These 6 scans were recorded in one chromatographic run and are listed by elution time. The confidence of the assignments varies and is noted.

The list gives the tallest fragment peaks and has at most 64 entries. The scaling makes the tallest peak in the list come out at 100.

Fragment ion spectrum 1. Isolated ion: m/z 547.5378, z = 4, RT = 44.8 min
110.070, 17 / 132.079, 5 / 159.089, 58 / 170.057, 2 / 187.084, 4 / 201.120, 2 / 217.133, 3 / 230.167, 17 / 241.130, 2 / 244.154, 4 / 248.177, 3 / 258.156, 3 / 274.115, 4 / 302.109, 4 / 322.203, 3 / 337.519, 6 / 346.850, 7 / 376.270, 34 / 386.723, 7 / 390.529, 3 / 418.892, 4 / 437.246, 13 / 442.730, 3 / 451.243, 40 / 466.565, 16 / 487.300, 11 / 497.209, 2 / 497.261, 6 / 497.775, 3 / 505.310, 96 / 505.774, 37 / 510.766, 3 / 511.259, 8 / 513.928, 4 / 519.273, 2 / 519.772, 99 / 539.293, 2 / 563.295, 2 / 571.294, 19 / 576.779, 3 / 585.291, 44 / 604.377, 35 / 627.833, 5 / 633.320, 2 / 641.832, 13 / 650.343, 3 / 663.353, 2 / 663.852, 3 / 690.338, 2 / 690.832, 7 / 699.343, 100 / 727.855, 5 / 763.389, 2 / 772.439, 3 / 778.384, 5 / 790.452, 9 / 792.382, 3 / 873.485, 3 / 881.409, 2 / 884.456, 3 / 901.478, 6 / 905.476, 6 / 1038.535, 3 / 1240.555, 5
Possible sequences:
#1 RK[TMT6plex]EEEHMIDWVEK[TMT6plex] - firm, 99%
Calculated mass: 2186.1560 Da
From protein: ATP synthase peripheral stalk subunit b, mitochondrial (Atp5pb, Q9CQQ7)
Position in protein: 209-221
Order not fixed by the main ion series: R1-E3
Peak annotations: 110.070 -> immonium H; 159.089 -> immonium W; 230.167 -> cleaved tag; 244.154 -> y(2)-H2O++; 274.115 -> int. DW-CO; 302.109 -> int. DW; 322.203 -> b(3)++; 346.850 -> b(6)+++; 376.270 -> y(1); 386.723 -> b(4)++; 390.529 -> b(7)+++; 442.730 -> b(5)-NH3++; 451.243 -> b(5)++; 466.565 -> b(9)+++; 487.300 -> y(2)-H2O; 497.209 -> int. HMID; 505.310 -> y(2); 510.766 -> b(6)-H2O++; 511.259 -> b(6)-NH3++; 519.772 -> b(6)++; 576.779 -> b(7)-NH3++; 585.291 -> b(7)++; 604.377 -> y(3); 633.320 -> b(8)-NH3++; 641.832 -> b(8)++; 690.338 -> b(9)-H2O++; 690.832 -> b(9)-NH3++; 699.343 -> b(9)++; 772.439 -> b(4); 790.452 -> y(4); 792.382 -> b(10)++; 873.485 -> a(5); 884.456 -> b(5)-NH3; 901.478 -> b(5); 905.476 -> y(5); 1038.535 -> b(6)

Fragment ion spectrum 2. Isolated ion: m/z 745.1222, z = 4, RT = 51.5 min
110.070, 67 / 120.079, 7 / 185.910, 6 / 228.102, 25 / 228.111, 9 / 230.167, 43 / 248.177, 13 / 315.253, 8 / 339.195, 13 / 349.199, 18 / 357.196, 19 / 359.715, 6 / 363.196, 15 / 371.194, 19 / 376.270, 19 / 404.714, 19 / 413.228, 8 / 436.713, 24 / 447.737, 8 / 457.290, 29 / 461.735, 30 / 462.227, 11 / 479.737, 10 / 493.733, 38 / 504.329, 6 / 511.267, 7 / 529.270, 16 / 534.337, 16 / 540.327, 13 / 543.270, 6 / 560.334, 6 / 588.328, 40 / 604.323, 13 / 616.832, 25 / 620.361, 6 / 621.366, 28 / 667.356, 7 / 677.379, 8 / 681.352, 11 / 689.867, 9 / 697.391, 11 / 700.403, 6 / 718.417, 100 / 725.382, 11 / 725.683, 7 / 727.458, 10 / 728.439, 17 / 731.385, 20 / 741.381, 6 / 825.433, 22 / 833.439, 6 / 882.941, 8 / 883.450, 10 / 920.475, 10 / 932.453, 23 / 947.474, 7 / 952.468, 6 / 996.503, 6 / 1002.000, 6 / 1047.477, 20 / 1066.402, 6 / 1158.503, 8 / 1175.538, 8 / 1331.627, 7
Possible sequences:
#1 [TMT6plex]-LNM[Oxidation]HMNVQN[Deamidated]GK[TMT6plex]WESDPSGTK[TMT6plex] - good, 90%
Calculated mass: 2976.5042 Da
From protein: Amyloid-beta precursor protein (App, P12023)
Position in protein: 41-60
Order not fixed by the main ion series: L1-N2, G10-E13, G18-T19
Peak annotations: 110.070 -> immonium H; 230.167 -> cleaved tag; 315.253 -> a(1); 359.715 -> y(5)++; 371.194 -> b(4)++; 376.270 -> y(1); 436.713 -> b(5)++; 457.290 -> b(2); 493.733 -> b(6)++; 534.337 -> y(3); 540.327 -> b(3)-CH4SO; 543.270 -> b(7)++; 604.323 -> b(3); 621.366 -> y(4); 677.379 -> b(4)-CH4SO; 700.403 -> y(5)-H2O; 718.417 -> y(5); 741.381 -> b(4); 825.433 -> y(11)++; 833.439 -> y(6); 882.941 -> y(12)++; 883.450 -> y(12)++ M+1; 920.475 -> y(7); 996.503 -> y(14)++

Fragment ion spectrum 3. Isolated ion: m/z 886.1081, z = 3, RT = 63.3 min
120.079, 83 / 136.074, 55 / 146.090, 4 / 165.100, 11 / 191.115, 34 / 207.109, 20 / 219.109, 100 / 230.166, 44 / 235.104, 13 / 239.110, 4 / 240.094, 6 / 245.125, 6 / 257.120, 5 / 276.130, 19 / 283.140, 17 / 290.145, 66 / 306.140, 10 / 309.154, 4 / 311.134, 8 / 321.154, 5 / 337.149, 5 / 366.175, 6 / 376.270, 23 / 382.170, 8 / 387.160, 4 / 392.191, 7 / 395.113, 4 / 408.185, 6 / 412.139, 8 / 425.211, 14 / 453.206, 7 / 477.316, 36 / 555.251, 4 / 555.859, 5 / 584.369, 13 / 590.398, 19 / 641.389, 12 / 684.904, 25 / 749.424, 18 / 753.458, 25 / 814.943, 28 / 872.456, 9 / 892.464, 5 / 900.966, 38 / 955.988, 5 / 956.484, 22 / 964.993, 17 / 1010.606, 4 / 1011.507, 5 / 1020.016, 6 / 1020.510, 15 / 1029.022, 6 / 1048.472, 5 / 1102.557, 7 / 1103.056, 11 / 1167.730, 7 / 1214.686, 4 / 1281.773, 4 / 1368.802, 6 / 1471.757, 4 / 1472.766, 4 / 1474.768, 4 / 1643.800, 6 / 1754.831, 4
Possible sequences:
#1 FAAYFQQGDMESNGK[TMT6plex]YITK[TMT6plex] - firm, 99%
Calculated mass: 2655.3409 Da
From protein: Glucose-6-phosphate isomerase (Gpi, P06745)
Position in protein: 348-366
Order not fixed by the main ion series: F1-A2
Peak annotations: 120.079 -> immonium F; 136.074 -> immonium Y; 191.115 -> a(2); 207.109 -> int. AY-CO; 219.109 -> b(2); 230.166 -> cleaved tag; 235.104 -> int. AY; 257.120 -> int. QQ; 276.130 -> int. FQ; 283.140 -> int. YF-CO; 290.145 -> b(3); 306.140 -> int. AAY; 311.134 -> int. YF; 376.270 -> y(1); 382.170 -> int. AYF; 425.211 -> a(4); 453.206 -> b(4); 477.316 -> y(2); 555.859 -> y(5)++; 584.369 -> y(6)++; 590.398 -> y(3); 641.389 -> y(7)++; 684.904 -> y(8)++; 749.424 -> y(9)++; 753.458 -> y(4); 814.943 -> y(10)++; 872.456 -> y(11)++; 900.966 -> y(12)++; 955.988 -> y(13)-H2O++; 956.484 -> y(13)-NH3++; 964.993 -> y(13)++; 1020.016 -> y(14)-H2O++; 1020.510 -> y(14)-NH3++; 1029.022 -> y(14)++; 1102.557 -> y(15)++; 1103.056 -> y(15)++ M+1; 1167.730 -> y(6); 1281.773 -> y(7); 1368.802 -> y(8)

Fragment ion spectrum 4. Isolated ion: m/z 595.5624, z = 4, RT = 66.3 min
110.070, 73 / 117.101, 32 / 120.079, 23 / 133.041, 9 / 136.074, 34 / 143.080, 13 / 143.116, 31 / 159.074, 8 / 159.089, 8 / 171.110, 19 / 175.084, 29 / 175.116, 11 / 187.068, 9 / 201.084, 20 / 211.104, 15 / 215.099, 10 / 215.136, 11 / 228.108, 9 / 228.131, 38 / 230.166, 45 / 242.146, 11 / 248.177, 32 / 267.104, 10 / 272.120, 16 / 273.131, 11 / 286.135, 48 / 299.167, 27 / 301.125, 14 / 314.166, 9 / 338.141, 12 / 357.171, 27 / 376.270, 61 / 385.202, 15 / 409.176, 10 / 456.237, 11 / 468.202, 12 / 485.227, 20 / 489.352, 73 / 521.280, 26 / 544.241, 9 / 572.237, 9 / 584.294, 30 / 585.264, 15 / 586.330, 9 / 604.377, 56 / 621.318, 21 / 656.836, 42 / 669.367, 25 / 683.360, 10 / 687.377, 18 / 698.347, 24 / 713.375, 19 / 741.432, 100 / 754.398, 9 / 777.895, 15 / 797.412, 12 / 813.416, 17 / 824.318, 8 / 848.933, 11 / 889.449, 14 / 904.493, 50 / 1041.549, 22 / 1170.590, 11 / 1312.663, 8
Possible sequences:
#1 VQAVDAVAAELAAEHYHDIK[TMT6plex] - firm, 99%
Calculated mass: 2378.2433 Da
From protein: Spectrin beta chain (Sptbn2, Q68FG2)
Position in protein: 481-500
Order not fixed by the main ion series: V1-Q2, V4-A6
Peak annotations: 110.070 -> immonium H; 136.074 -> immonium Y; 143.080 -> int. AA; 143.116 -> int. AV-CO; 159.074 -> int. DA-CO; 171.110 -> int. AV; 187.068 -> int. DA; 201.084 -> int. AE; 211.104 -> b(2)-NH3; 215.099 -> int. VD; 228.131 -> b(2); 230.166 -> cleaved tag; 242.146 -> int. AVA; 267.104 -> int. EH; 272.120 -> int. AAE; 273.131 -> int. HY-CO; 286.135 -> int. AVD; 299.167 -> b(3); 301.125 -> int. HY; 314.166 -> int. AEL; 338.141 -> int. AEH; 357.171 -> int. AVDA; 376.270 -> y(1); 385.202 -> int. VDAV; 409.176 -> int. AAEH; 489.352 -> y(2); 521.280 -> y(6)++; 584.294 -> b(6); 604.377 -> y(3); 621.318 -> y(8)++; 656.836 -> y(9)++; 683.360 -> b(7); 713.375 -> y(10)++; 741.432 -> y(4); 754.398 -> b(8); 777.895 -> y(11)++; 813.416 -> y(12)++; 848.933 -> y(13)++; 904.493 -> y(5); 1041.549 -> y(6); 1170.590 -> y(7); 1312.663 -> y(9)

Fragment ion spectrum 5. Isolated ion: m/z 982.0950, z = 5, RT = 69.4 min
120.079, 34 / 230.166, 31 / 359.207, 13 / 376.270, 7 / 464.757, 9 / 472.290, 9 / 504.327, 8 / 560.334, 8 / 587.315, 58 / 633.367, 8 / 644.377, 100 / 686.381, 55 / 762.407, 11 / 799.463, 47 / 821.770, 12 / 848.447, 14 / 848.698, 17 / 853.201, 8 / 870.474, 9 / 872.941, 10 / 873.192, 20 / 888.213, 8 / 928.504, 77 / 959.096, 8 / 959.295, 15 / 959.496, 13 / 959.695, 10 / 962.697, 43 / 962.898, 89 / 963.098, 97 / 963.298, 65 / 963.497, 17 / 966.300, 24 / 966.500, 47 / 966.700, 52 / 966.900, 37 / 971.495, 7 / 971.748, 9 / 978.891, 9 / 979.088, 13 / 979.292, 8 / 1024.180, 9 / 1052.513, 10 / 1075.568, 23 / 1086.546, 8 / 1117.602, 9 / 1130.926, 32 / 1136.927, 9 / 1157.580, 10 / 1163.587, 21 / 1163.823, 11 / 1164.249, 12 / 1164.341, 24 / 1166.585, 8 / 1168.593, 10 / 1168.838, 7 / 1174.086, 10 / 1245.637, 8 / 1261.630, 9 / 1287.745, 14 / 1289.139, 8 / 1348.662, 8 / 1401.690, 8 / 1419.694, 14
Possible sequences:
#1 [TMT6plex]-EIDVLEFGESAPAASK[TMT6plex]ENSAAPSPGRPQSAS[Phospho]PAK[TMT6plex]EEQK[TMT6plex] - fair, 75%
#2 [TMT6plex]-EIDVLEFGESAPAASK[TMT6plex]ENSAAPSPGRPQS[Phospho]ASPAK[TMT6plex]EEQK[TMT6plex] - speculative, 15%
#3 [TMT6plex]-EIDVLEFGESAPAASK[TMT6plex]ENSAAPS[Phospho]PGRPQSASPAK[TMT6plex]EEQK[TMT6plex] - speculative, 5%
The doubt is over which residue is modified.
From protein: Paralemmin-1 (Palm, Q9Z0P4)
Position in protein: 94-131
Peak annotations (best match): 120.079 -> immonium F; 230.166 -> cleaved tag; 359.207 -> b(1); 376.270 -> y(1); 472.290 -> b(2); 504.327 -> y(2); 560.334 -> y(5)++; 587.315 -> b(3); 633.367 -> y(3); 644.377 -> y(7)++; 686.381 -> b(4); 762.407 -> y(4); 799.463 -> b(5); 870.474 -> y(12)-H3PO4++; 928.504 -> b(6); 1075.568 -> b(7); 1117.602 -> y(17)-H3PO4++; 1157.580 -> y(17)-H2O++; 1166.585 -> y(17)++; 1261.630 -> b(9); 1287.745 -> y(7); 1348.662 -> b(10); 1401.690 -> b(11)-H2O; 1419.694 -> b(11)

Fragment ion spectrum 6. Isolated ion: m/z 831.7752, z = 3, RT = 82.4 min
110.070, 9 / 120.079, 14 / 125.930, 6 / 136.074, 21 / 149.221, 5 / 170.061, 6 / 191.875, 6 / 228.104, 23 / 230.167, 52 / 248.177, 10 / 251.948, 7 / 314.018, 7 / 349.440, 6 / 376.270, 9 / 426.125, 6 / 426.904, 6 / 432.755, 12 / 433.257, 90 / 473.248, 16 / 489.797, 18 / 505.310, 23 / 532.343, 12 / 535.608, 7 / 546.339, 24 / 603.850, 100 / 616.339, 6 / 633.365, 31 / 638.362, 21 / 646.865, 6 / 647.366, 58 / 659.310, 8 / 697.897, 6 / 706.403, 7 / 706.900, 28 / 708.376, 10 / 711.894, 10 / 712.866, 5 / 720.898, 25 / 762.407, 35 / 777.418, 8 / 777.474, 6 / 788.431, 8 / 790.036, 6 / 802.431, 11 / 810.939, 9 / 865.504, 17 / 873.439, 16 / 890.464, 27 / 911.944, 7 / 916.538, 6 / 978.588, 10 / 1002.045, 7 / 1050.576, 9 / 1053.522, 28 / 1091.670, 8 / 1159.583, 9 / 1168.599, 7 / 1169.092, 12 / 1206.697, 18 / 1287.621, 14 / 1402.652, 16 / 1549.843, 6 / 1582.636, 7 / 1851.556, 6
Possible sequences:
#1 [TMT6plex]-YK[TMT6plex]DIIDSFYQEQK[TMT6plex]Q[Deamidated] - firm, 98%
Calculated mass: 2492.3407 Da
From protein: Long-chain-fatty-acid--CoA ligase ACSBG1 (Acsbg1, Q99PU5)
Position in protein: 708-721
Order not fixed by the main ion series: Y1-D3, K13-Q14
Peak annotations: 120.079 -> immonium F; 136.074 -> immonium Y; 230.167 -> cleaved tag; 433.257 -> b(3)++; 489.797 -> b(4)++; 505.310 -> y(2); 546.339 -> b(5)++; 603.850 -> b(6)++; 616.339 -> y(3)-NH3; 633.365 -> y(3); 638.362 -> b(7)-H2O++; 647.366 -> b(7)++; 711.894 -> b(8)-H2O++; 720.898 -> b(8)++; 762.407 -> y(4); 802.431 -> b(9)++; 865.504 -> b(3); 873.439 -> y(5)-NH3; 890.464 -> y(5); 978.588 -> b(4); 1053.522 -> y(6); 1091.670 -> b(5); 1206.697 -> b(6); 1287.621 -> y(8); 1402.652 -> y(9)

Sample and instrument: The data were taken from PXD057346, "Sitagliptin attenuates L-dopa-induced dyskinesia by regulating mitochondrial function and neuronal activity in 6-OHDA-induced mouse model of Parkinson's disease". The sample under study is from Mus musculus. Sample conditions: run type: fraction series; material: striatum; mixed conditions: vehicle + L-dopa and sitagliptin + L-dopa; fraction: fraction 07. Proteolytic enzyme: trypsin. Setup: Orbitrap Exploris 240, HCD.